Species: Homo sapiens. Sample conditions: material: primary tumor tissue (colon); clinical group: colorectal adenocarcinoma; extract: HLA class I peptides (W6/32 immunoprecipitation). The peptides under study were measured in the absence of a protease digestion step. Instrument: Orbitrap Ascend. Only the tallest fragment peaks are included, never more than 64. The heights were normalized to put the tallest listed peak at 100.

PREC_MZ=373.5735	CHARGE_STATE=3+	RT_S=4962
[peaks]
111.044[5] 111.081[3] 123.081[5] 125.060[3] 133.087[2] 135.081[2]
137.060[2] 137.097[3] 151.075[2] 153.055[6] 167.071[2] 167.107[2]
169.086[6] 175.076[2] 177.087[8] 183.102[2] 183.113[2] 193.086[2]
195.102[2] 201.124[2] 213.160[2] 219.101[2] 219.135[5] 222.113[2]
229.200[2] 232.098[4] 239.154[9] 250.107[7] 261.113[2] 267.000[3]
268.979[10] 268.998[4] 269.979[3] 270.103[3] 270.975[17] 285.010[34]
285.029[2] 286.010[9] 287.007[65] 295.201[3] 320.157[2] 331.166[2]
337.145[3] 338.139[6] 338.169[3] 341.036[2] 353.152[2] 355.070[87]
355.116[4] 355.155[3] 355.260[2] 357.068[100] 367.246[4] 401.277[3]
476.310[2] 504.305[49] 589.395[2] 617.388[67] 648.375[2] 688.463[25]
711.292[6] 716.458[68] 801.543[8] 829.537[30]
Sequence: RPLHLVLLSA
Certainty: confident
Modified residues: none; Formula: C52H91N15O12; Precursor mass error: +1.3 ppm; Share of listed intensity explained: 36%; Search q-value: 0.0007; Neutral mass: 1117.699 Da
Annotation:
  177.087 y2
  367.246 b3
  504.305 b4
  617.388 b5
  716.458 b6
  829.537 b7
  476.310 a4
  589.395 a5
  688.463 a6
  801.543 a7